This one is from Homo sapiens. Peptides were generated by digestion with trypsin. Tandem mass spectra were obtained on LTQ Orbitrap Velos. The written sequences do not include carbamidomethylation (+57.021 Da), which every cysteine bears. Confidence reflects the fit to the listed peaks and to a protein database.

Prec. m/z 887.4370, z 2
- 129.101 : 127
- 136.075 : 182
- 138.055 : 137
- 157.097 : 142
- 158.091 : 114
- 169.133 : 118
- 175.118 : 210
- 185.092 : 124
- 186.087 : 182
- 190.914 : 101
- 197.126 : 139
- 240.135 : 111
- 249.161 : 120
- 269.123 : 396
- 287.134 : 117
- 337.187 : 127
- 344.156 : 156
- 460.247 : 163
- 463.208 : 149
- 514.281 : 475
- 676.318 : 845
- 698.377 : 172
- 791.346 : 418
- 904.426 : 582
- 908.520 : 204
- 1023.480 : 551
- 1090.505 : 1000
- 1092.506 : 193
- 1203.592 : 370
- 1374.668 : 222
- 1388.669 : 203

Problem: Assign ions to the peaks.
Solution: a2+ at 129.101, b2+ at 157.097, y1-NH3+ at 158.091, y1+ at 175.118, internal-GQ at 186.087, internal-TGQ-H2O at 269.123, internal-TGQ at 287.134, internal-GTGQ at 344.156, y3+ at 463.208, y5+ at 676.318, y6+ at 791.346, y7+ at 904.426, y8+ at 1090.505, y9+ at 1203.592, y11+ at 1388.669

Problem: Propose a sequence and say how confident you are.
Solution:
#1 VGAGTGQIWLDNVQCR (confidence 99%)

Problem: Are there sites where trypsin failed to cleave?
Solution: Zero missed sites.